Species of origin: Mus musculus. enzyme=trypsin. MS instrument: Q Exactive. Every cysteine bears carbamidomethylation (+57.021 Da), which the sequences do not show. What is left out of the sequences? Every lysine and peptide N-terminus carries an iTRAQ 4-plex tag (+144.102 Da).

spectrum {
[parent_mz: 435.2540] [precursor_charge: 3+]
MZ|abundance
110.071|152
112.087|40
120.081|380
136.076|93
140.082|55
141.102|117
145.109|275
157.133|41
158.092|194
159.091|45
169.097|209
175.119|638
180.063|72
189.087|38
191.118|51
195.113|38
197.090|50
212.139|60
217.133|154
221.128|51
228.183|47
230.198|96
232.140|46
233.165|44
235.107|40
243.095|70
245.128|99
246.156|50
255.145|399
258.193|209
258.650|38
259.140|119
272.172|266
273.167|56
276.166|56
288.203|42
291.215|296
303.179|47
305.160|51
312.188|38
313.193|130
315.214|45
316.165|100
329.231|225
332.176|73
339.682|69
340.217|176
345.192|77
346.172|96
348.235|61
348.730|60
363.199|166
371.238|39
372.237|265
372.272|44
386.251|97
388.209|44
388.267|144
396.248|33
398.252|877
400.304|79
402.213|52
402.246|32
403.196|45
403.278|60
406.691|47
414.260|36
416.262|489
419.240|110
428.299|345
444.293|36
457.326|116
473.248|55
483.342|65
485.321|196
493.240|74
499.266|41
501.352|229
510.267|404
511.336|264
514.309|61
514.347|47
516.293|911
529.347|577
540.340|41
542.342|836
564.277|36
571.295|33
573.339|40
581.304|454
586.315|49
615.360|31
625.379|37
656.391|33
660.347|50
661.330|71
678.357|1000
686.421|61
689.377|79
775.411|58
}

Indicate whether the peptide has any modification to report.
No, nothing to report.

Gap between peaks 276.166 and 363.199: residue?
Peak-to-peak difference 87.033; matches serine (S), residue mass 87.032.

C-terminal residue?
R = arginine.

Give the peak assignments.
ion	m/z
y1 +R	175.119
y2 +T	276.166
y3 +S	363.199
y4 +F	510.267
y5 +A	581.304
y6 +P	678.357
y6++	339.682
y7 +P	775.411
y7++	388.209
b1 +L	258.193
b2 +G	315.214
b3 +T	416.262
b4 +L	529.347
y1-NH3	158.092
y2-NH3	259.140
y3-H2O	345.192
y3-NH3	346.172
y4-NH3	493.240
y5-NH3	564.277
y6-H2O	660.347
y6-NH3	661.330
b3-H2O	398.252
b4-H2O	511.336
a1	230.198
a3	388.267
a4	501.352
internal-PA-CO	141.102
internal-PA	169.097
internal-ST	189.087
internal-PP	195.113
internal-FS	235.107
internal-PAF	316.165
internal-PAFS	403.196
R-NH3 immonium	112.087
F immonium	120.081
cleaved tag	145.109

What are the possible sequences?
{"LGTLPPAFSTR": "99%"}

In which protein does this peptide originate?
Staphylococcal nuclease domain-containing protein 1 (Snd1, Q78PY7), residues 777 to 787.

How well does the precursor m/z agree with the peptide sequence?
Calc. m/z 435.2545, error -1.2 ppm.

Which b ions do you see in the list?
b1, b2, b3 and b4.